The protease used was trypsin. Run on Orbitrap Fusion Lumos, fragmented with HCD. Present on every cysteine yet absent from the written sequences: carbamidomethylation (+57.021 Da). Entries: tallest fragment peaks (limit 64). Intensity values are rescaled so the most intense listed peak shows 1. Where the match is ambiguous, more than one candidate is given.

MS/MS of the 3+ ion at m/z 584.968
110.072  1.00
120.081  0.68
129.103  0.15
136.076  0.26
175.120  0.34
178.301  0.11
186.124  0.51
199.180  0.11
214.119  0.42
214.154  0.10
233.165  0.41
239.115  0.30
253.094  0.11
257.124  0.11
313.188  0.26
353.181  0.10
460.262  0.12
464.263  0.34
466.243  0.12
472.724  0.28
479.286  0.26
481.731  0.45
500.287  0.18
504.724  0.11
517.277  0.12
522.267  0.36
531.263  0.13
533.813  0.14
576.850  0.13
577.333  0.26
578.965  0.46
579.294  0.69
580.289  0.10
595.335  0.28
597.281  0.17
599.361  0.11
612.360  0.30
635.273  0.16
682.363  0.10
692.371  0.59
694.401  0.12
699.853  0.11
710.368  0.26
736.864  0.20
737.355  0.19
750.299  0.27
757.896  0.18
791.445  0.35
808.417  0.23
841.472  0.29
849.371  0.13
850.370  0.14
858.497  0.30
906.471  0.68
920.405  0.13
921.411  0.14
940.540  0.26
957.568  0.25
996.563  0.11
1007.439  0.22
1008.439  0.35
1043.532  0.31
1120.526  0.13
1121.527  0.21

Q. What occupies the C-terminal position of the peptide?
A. Arginine (R)

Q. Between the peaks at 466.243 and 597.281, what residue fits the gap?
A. The separation is 131.038, consistent with methionine (M) at residue mass 131.040.

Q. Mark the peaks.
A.
110.072 H immonium
579.294 y(5)
120.081 F immonium
906.471 y(8)
692.371 y(6)
578.965 prec-H2O+++
481.731 b(8)++
522.267 y(9)++
791.445 y(7)
464.263 y(4)
175.120 y(1)
1043.532 y(9)
239.115 b(2)
472.724 b(8)-H2O++
710.368 b(6)
808.417 y(14)++
757.896 y(13)++
597.281 b(5)
531.263 b(9)++
466.243 b(4)
253.094 int(HD)
699.853 y(12)-NH3++

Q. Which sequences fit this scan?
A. HTVQMLHDVLDAFAR - 0.99
Looks chimeric with: LFQQILSAVDYCHR [z=3] - b(4) 517.277, y(4) 635.273, y(5) 750.299, y(6) 849.371, y(7) 920.405, y(8) 1007.439, y(9) 1120.526